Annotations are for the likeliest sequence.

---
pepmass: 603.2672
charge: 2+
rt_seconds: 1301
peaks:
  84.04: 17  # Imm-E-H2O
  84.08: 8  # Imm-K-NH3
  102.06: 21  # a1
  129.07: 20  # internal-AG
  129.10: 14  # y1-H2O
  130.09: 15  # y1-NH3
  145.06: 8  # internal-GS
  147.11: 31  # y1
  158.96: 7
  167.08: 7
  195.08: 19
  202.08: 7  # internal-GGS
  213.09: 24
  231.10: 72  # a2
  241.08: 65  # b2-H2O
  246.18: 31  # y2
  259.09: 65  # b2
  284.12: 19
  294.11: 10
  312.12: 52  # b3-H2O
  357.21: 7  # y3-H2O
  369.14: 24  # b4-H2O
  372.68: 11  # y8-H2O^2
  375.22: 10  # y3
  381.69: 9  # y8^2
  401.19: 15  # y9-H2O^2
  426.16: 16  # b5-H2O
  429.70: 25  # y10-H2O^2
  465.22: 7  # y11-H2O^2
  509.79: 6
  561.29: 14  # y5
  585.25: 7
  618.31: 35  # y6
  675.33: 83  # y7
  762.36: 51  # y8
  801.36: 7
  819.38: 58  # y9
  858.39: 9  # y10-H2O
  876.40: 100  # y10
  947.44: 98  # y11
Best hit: EEAGGSGGGEEVK (firm)
Elemental formula: C47H76N14O23; Calculated monoisotopic mass: 1204.5208 Da; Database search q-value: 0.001; Measured neutral mass: 1204.520 Da

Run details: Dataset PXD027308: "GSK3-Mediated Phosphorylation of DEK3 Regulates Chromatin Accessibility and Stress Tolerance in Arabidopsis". Sample origin: Arabidopsis thaliana. Proteins were subjected to digestion with trypsin. Acquired on Q Exactive with HCD.